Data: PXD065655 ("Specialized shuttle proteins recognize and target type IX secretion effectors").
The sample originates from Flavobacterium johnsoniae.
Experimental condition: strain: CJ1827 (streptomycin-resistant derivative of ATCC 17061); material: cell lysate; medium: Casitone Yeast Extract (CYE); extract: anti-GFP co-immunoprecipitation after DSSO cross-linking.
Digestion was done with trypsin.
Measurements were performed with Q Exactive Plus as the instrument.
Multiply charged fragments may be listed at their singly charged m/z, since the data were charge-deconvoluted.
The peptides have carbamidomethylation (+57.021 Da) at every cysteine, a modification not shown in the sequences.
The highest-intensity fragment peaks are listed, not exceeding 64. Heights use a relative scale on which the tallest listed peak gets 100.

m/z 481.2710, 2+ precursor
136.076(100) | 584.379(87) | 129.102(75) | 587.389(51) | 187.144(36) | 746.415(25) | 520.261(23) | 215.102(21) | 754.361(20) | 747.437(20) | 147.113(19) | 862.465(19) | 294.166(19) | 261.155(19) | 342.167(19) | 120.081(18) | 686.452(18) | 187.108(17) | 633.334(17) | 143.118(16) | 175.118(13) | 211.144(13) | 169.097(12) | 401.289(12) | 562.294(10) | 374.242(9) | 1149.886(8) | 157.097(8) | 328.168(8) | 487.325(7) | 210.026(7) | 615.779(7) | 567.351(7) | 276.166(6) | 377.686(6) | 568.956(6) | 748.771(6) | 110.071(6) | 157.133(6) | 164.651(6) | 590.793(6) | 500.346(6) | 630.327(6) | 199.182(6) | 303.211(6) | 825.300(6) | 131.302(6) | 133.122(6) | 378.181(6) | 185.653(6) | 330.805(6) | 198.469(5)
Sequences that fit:
* VDYPIINK - high, 99%
Elemental formula: C45H72N10O13 | Explained intensity: 46% | Residues whose order the peaks leave open: none
Assigned peaks:
m/z 136.08: immonium Y
m/z 584.38: y5
m/z 129.10: y1-H2O
m/z 215.10: b2
m/z 747.44: y6
m/z 147.11: y1
m/z 862.47: y7
m/z 261.16: y2
m/z 187.11: a2
m/z 374.24: y3
m/z 487.33: y4
m/z 567.35: y5-NH3